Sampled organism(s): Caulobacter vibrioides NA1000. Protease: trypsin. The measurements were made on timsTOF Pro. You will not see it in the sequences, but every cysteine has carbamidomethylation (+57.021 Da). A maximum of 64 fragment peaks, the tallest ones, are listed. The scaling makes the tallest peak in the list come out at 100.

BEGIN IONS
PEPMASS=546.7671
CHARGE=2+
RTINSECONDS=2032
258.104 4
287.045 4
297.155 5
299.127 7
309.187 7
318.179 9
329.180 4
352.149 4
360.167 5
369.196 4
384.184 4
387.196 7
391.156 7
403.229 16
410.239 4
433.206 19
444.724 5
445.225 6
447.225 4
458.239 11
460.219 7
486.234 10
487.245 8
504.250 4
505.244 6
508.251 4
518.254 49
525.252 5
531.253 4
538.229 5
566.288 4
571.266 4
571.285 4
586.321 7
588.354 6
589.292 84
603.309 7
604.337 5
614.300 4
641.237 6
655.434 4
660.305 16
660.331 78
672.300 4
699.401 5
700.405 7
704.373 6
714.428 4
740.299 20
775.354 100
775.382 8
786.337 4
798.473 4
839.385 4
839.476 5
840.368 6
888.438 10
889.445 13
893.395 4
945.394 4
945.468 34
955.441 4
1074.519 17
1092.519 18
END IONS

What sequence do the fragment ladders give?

A neutral mass of 1091.520 Da follows from the precursor at m/z 546.7671 with charge 2+.

y ions in order from the C-terminus, measured from water plus a proton (19.018):
y? 403.229: +384.211 = unidentified residues
y? 518.254: +115.025 = D
y? 589.292: +71.038 = A
y? 660.331: +71.039 = A
y? 775.354: +115.023 = D
y? 888.438: +113.084 = L/I
y? 945.468: +57.030 = G
From the final y ion to the whole peptide (MH+): 147.06 = F

Here is the b series, read from the N-terminus and starting from a proton (1.007):
b? 318.179: +317.172 = unidentified residues
b? 433.206: +115.027 = D
b? 504.250: +71.044 = A

So far the sequence reads FGLDAAD[gap 384.211], with masses in place of the unread parts. L = Leu or Ile.

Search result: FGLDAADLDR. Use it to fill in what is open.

The gap of 384.211 is LDR, calculated 384.212.
Peptide mass: 1091.525 Da (calculated).

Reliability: secure
Peak assignments: 775.354 -> y7 | 589.292 -> y5 | 660.331 -> y6 | 518.254 -> y4 | 945.468 -> y9 | 433.206 -> b4 | 403.229 -> y3 | 888.438 -> y8 | 486.234 -> b5-H2O | 318.179 -> b3 | 445.225 -> y8++ M+1 | 444.724 -> y8++ | 672.300 -> b7-H2O | 571.285 -> y5-H2O | 504.250 -> b5
Apparently also in the isolation window: AMGHEDVVVLDGGLPK, charge 3, m/z 546.28; its peaks: 586.321 -> y6 | 641.237 -> b6 | 699.401 -> y7 | 740.299 -> b7 | 798.473 -> y8